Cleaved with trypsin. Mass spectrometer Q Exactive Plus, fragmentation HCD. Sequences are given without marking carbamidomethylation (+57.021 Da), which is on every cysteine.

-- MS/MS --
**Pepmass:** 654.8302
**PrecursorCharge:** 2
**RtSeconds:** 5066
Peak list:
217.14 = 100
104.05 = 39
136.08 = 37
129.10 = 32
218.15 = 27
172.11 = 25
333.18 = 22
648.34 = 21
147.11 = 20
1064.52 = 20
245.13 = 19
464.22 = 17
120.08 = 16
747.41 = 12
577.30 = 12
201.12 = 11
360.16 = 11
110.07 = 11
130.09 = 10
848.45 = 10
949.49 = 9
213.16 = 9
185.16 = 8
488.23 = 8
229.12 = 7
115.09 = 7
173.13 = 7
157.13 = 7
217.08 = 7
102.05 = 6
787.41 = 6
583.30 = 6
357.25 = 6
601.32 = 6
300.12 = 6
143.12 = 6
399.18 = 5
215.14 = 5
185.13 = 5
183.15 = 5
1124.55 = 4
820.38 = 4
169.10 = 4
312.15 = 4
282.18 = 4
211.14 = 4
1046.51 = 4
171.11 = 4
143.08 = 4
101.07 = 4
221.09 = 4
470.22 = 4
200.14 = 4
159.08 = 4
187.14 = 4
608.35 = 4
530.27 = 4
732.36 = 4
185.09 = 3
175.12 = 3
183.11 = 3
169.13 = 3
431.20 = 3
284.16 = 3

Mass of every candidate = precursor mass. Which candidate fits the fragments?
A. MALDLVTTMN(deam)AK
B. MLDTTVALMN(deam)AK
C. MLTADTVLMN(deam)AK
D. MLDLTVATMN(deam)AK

Option B. Totals of matched b and y ions: 5 for A, 13 for B, 8 for C and 8 for D.

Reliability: high, 99%
Annotation:
147.11: y1
218.15: y2
333.18: y3
464.22: y4
577.30: y5
648.34: y6
747.41: y7
848.45: y8
949.49: y9
1064.52: y10
245.13: b2
360.16: b3
732.36: b7
129.10: y1-18
130.09: y1-17
200.14: y2-18
201.12: y2-17
1046.51: y10-18
217.14: a2
143.12: internal-VA-28
157.13: internal-AL-28
171.11: internal-VA
185.13: internal-AL
217.08: internal-DT
229.12: internal-LD
431.20: internal-ALMN(deam)
104.05: M immonium